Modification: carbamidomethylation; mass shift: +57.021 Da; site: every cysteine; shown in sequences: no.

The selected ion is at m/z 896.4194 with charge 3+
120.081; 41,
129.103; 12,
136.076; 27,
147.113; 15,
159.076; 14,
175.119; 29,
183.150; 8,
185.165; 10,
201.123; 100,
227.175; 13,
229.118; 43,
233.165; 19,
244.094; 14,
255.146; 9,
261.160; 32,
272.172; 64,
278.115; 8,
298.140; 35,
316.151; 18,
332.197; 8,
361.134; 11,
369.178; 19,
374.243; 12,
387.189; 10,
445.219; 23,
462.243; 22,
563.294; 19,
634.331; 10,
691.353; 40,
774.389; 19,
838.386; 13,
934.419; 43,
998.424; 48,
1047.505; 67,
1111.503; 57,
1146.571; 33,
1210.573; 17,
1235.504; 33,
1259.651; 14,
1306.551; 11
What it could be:
* DISASDLANEYNALVLCM[Oxidation]GATW[Trp->Kynurenin]PR (0.90)
Chemical formula: C114H179N31O40S2
Monoisotopic mass: 2686.2367 Da
Error: -0.1 ppm
Intensity explained: 79%
Bonds covered: 13 of 23
Observed mass: 2686.236 Da
Order taken from the database: D1-I2, S5-L14
Peak identities: y1 175.12, y2 272.17, y3 462.24, y4 563.29, y5 634.33, y6 691.35, y7 838.39, y8 998.42, y9 1111.50, y10 1210.57, b2 229.12, b3 316.15, b4 387.19, y2-NH3 255.15, y3-NH3 445.22, y7-CH4SO 774.39, y8-CH4SO 934.42, y9-CH4SO 1047.51, y10-CH4SO 1146.57, y11-CH4SO 1259.65, b3-H2O 298.14, b4-H2O 369.18, a2 201.12, int(SA) 159.08, int(NE) 244.09, int(YN) 278.12, int(SASD) 361.13, imm. Y 136.08

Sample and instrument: The study's record names Spodoptera frugiperda and Trichoplusia ni. Conditions of this sample: strain: Sf21; material: cells; extract: tryptic peptides, high pH reversed-phase prefractionated; method: MaxQuant Andromeda peak list, HCD FTMS. Enzymatic digestion was performed using trypsin. Multiply charged fragments may be listed at their singly charged m/z, since the data were charge-deconvoluted.